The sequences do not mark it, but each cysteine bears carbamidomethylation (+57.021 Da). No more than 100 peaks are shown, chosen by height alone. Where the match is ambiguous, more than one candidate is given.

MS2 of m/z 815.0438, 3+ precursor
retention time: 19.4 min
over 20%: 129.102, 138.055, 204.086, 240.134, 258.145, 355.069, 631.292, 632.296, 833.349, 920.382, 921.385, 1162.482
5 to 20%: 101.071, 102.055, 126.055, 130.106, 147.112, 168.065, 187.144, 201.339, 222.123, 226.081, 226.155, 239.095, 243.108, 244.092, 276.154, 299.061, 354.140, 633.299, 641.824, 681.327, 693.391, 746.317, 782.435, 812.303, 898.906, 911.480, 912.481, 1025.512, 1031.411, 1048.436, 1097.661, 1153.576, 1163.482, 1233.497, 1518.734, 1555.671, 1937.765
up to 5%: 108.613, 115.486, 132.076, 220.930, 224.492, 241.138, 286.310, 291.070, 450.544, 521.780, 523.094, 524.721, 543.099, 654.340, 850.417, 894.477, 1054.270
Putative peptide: EKPKEVAENQQNQSSDPEEEK
How sure: very strong, 99%
Alternative assignments: none in contention
Modifications: none; Molecular formula: C99H159N29O43; Matched intensity: 69%; Measured neutral mass: 2442.110 Da; Residues whose order the peaks leave open: E1-K2, P3-A7, P17-E19
Ion assignments:
147.112 y1
276.154 y2
631.292 y5
746.317 y6
833.349 y7
920.382 y8
1048.436 y9
524.721 y9^2
1162.482 y10
258.145 b2
782.435 b7
911.480 b8
1025.512 b9
1153.576 b10
129.102 y1-H2O
1031.411 y9-NH3
240.134 b2-H2O
693.391 b6-H2O
102.055 a1
226.081 int(EN-H2O)
226.155 int(KP)
243.108 int(NQ)
244.092 int(EN)
654.340 int(PKEVAE)
101.071 imm Q
130.106 y1-H2O iso1
241.138 b2-H2O iso1
632.296 y5 iso1
633.299 y5 iso2
912.481 b8 iso1
921.385 y8 iso1
1163.482 y10 iso1

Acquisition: The sample analysed here came from Homo sapiens. Sample details: method: strong cation exchange fractionation; extract: strong cation exchange peptide fraction; fraction: SCX fraction 3. The peptides result from digestion with trypsin. The technique used to fragment the peptides was HCD.